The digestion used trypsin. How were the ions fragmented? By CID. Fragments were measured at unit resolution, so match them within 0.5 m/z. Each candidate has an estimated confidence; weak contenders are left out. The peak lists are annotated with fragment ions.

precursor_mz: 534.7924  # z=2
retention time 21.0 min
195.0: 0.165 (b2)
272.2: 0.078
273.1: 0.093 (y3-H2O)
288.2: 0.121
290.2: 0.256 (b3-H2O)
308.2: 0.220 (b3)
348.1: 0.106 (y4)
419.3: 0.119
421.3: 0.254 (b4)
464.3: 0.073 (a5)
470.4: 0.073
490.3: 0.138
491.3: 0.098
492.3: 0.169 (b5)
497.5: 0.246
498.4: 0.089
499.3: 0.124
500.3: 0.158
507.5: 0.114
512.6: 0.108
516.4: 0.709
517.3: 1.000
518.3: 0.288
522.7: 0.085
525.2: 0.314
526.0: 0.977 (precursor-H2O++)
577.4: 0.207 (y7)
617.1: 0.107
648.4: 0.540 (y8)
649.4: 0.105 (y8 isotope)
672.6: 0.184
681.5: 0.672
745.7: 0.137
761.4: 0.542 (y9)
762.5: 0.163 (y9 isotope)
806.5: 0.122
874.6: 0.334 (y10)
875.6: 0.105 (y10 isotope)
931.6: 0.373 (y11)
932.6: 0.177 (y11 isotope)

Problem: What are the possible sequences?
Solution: HGLIAGATGSGK (99%)

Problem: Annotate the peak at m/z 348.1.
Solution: m/z 348.1 represents y4, namely the last 4 residues (GSGK), charge 1+.

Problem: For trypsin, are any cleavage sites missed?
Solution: Missed cleavages: none.

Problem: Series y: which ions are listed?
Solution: y4, y7, y8, y9, y10 and y11.

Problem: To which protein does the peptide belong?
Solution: Helicase HerA-like C-terminal domain-containing protein (SAMN02745229_01983, A0A1M5Z3N8, Butyrivibrio fibrisolvens), residues 28 to 39.